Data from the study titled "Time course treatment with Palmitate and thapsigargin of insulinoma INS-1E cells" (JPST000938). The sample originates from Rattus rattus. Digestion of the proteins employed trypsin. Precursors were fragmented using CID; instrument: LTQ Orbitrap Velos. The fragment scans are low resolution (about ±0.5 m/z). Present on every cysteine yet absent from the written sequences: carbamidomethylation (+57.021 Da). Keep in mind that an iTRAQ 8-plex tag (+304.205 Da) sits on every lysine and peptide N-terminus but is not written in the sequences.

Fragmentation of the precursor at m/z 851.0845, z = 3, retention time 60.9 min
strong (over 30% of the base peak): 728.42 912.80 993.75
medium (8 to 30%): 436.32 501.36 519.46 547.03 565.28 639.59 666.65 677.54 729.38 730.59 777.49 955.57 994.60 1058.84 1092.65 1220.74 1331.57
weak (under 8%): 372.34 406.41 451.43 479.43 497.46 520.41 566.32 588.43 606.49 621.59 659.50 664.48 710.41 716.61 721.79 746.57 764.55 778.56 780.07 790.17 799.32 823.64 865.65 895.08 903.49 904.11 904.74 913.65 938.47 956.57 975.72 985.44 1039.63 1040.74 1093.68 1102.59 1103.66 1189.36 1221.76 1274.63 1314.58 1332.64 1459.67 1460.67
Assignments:
436.32 y3 +NM(ox)R
565.28 y4 +E
728.42 y5 +Y
955.57 y7 +NL
1102.59 y8 +F
1274.63 y10 +GD
1331.57 y11 +G
666.65 y11^2+
1459.67 y12 +Q
780.07 y13^2+ +V
406.41 b1 +T
519.46 b2 +I
606.49 b3 +S
677.54 b4 +A
764.55 b5 +S
865.65 b6 +T
993.75 b7 +Q
1092.65 b8 +V
547.03 b8^2+
1220.74 b9 +Q
639.59 b10^2+ +G
912.80 b15^2+
1058.84 b17^2+ +YE
1189.36 b19^2+ +NM(ox)
710.41 y5-H2O
501.36 b2-H2O
588.43 b3-H2O
746.57 b5-H2O
975.72 b7-H2O
716.61 b12-H2O^2+
520.41 b2 M+1
566.32 y4 M+1
729.38 y5 M+1
956.57 y7 M+1
994.60 b7 M+1
1093.68 b8 M+1
1103.66 y8 M+1
1221.76 b9 M+1
1332.64 y11 M+1
1460.67 y12 M+1
Suggested sequence: TISASTQVQGGDFNLYENM(ox)R (secure)
Formula: C101[13C]7H171N30[15N]O38S
Theoretical neutral mass: 2550.2327 Da
Precursor error: -0.4 ppm
Explained intensity: 82%
Bonds covered: 16 of 19
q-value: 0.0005
From protein: Dihydropyrimidinase-related protein 5 (Dpysl5, Q9JHU0)
Location: 412-431
Measured neutral mass: 2550.232 Da
Stretches of unproven order: G11-D12, N14-L15, N18-M19